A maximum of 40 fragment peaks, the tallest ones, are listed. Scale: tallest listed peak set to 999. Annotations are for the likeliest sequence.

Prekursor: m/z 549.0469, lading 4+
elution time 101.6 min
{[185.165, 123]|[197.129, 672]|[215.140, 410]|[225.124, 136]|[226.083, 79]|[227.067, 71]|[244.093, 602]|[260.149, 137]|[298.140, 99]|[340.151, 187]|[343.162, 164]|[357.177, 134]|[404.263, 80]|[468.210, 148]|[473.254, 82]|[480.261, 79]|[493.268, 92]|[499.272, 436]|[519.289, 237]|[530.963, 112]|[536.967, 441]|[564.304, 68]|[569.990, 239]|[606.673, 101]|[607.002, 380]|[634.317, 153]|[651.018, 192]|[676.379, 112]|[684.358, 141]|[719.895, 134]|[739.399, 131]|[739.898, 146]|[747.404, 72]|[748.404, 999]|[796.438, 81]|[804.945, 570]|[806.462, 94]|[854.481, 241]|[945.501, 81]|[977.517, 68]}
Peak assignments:
- a2, 215.14
- b2-H2O, 225.12
- int DQ, 244.09
- y4^2+, 260.15
- b3-H2O, 340.15
- int DQV, 343.16
- int IDQ, 357.18
- y3, 404.26
- b4-H2O, 468.21
- y8^2+, 473.25
- y12^3+, 480.26
- y13^3+, 499.27
- y4, 519.29
- y14^3+, 536.97
- y15^3+, 569.99
- y5, 634.32
- y17^3+, 651.02
- y11^2+, 676.38
- y12^2+, 719.90
- y13-H2O^2+, 739.40
- y13-NH3^2+, 739.90
- y6, 747.40
- y13^2+, 748.40
- y14-NH3^2+, 796.44
- y14^2+, 804.95
- y15^2+, 854.48
- y8, 945.50
Call: EIDQVIGSHRLPTLDDRTK, probability 0.99
Mods: none | Theoretical neutral mass: 2192.1549 Da | Share of listed intensity explained: 75% | Bond coverage: 11 of 18 | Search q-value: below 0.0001

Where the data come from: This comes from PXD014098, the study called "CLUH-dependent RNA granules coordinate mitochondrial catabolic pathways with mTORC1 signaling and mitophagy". Sample source (organism): Mus musculus. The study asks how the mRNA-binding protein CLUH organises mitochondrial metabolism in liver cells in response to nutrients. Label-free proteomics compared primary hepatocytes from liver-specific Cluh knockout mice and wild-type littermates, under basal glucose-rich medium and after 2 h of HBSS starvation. Sample details: material: primary hepatocytes; genotype: liver-specific Cluh knockout. Digestion enzyme: trypsin. MS/MS on Q Exactive, fragmentation by HCD.